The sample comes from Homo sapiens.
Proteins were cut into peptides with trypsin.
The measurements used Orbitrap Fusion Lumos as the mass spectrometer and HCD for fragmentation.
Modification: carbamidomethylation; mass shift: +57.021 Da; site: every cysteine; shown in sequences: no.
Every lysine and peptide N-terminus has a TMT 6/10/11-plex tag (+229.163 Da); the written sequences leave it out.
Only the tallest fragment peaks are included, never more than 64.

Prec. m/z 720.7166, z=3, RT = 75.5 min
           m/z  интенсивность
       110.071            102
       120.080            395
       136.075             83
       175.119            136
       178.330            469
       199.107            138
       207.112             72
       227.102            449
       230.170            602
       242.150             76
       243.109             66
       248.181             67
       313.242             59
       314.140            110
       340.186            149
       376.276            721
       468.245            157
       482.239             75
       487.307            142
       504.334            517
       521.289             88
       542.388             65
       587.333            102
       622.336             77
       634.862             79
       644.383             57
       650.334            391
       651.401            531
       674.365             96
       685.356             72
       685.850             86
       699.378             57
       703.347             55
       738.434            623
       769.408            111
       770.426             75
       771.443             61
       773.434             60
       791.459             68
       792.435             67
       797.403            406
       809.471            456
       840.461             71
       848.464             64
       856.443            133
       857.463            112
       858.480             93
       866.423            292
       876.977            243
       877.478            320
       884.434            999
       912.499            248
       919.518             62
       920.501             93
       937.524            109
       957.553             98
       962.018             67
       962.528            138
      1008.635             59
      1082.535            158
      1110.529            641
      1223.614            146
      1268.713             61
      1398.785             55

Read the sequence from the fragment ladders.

Precursor m/z = 720.7166, charge = 3+, neutral mass = 2159.128 Da.

y ladder, starting at 19.018 for water plus a proton, read from the C-terminus:
y1 376.276: +357.258 = K(+229.16)
y2 504.334: +128.058 = Q
y3 651.401: +147.067 = F
y4 738.434: +87.033 = S
y5 809.471: +71.037 = A
y6 937.524: +128.053 = Q
Gap between the last y ion and the whole peptide (MH+): 1222.61 = a gap (residues unknown)

b series (read from the N-terminus; start 1.007, a proton):
b? 521.289: +520.282 = possibly Q + Y, after taking off the terminal +229.16
b? 650.334: +129.045 = E
b? 797.403: +147.069 = F
b? 884.434: +87.031 = S
b? 1110.529: +226.095 = possibly E + P
b? 1223.614: +113.085 = L/I

What the steps support is [520.282 Da]EFS[226.095 Da]LQASFQK; they leave the rest open. L is written for L/I.

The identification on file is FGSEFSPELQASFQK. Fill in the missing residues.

[TMT6plex]-FGS accounts for the 520.282 gap (calc. 520.285).
PE accounts for the 226.095 gap (calc. 226.095).
Its calculated mass is 2159.130 Da, and the precursor gives 2159.128.

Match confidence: 0.99
Explained peaks:
376.276: y1 +K
504.334: y2 +Q
651.401: y3 +F
738.434: y4 +S
809.471: y5 +A
937.524: y6 +Q
521.289: b3 +FGS
650.334: b4 +E
797.403: b5 +F
884.434: b6 +S
1110.529: b8 +PE
1223.614: b9 +L
487.307: y2-NH3
791.459: y5-H2O
919.518: y6-H2O
920.501: y6-NH3
866.423: b6-H2O
622.336: a4
769.408: a5
856.443: a6
1082.535: a8
199.107: int(PE-CO)
227.102: int(PE)
242.150: int(LQ)
340.186: int(PEL)
468.245: int(PELQ)
120.080: immonium F
230.170: intact tag